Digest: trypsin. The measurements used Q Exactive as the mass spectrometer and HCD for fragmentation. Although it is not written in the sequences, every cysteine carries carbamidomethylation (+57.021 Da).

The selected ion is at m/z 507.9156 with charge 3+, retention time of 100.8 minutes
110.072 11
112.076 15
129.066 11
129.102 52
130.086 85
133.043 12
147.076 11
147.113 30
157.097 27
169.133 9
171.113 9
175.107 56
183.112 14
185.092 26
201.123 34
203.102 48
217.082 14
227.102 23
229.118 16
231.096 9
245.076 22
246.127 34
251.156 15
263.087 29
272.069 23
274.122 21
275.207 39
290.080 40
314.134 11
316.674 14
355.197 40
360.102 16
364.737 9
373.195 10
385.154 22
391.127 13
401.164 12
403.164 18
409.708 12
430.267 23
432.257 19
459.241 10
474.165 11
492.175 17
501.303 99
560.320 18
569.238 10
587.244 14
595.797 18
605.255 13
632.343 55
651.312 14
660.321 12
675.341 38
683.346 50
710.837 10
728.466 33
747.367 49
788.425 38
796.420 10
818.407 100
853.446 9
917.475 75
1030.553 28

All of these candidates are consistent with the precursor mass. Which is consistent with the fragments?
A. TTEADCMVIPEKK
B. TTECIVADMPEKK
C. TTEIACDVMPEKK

The peptide is TTECIVADMPEKK (B). The counts of b and y ions that match are 8 for A, 18 for B and 10 for C.

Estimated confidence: almost certain, 99%
Assignments: y1-H2O = 129.102; y1-NH3 = 130.086; imm C(cam) = 133.043; y1 = 147.113; internal VA = 171.113; a2 = 175.107; b2-H2O = 185.092; b2 = 203.102; internal PE = 227.102; internal TE = 231.096; internal CI-CO = 246.127; y4++ = 251.156; internal EC-H2O = 272.069; internal CI = 274.122; y2 = 275.207; internal EC = 290.080; b3-H2O = 314.134; y5++ = 316.674; internal PEK = 355.197; internal ECI-H2O = 385.154; internal TEC = 391.127; internal ECI = 403.164; y7++ = 409.708; y8++ = 459.241; b4-H2O = 474.165; b4 = 492.175; y4 = 501.303; b5-H2O = 587.244; y10++ = 595.797; b5 = 605.255; y5 = 632.343; y11-H2O++ = 651.312; y11++ = 660.321; y12++ = 710.837; y6 = 747.367; y7 = 818.407; y8 = 917.475; y9 = 1030.553